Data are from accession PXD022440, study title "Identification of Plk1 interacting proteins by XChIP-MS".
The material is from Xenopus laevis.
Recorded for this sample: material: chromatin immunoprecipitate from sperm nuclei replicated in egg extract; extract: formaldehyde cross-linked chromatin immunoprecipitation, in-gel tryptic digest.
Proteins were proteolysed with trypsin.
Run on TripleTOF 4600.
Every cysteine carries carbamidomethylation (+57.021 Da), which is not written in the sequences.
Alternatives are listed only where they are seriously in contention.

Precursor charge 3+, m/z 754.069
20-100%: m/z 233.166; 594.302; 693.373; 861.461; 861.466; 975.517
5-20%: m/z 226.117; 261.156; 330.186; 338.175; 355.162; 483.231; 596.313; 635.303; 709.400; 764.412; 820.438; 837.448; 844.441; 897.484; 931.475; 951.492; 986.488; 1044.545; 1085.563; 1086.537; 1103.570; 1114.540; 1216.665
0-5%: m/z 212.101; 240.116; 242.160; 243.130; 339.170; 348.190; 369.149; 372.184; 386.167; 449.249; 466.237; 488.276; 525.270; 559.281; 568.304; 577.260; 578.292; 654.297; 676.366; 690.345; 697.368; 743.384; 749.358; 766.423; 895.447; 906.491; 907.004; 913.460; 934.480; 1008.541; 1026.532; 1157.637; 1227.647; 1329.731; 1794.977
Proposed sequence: FISTPQEQILQNPAVQQYR, probability 99%
Mods: none
Theoretical neutral mass: 2259.1648 Da
Share of listed intensity explained: 54%
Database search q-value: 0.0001
From protein: LOC100127340 protein (mrps35.L, A9JS90)
Location: 276-294
Organism: Xenopus laevis
Observed mass: 2259.185 Da
Order not fixed by the main ion series: F1-I2, P5-Q8, Q17-R19
Ion assignments: y3 466.24, y4 594.30, y5 693.37, y6 764.41, y7 861.46, y8 975.52, y9 1103.57, y10 1216.67, y11 1329.73, y15 2+ 906.49, b2 261.16, b3 348.19, b4 449.25, b8 931.48, b9 1044.55, b10 1157.64, b16 1794.98, y7-NH3 844.44, y9-NH3 1086.54, y15-H2O 2+ 897.48, b3-H2O 330.19, b8-H2O 913.46, b9-H2O 1026.53, a2 233.17, int PQE 355.16, int QEQ 386.17, int PQEQI 596.31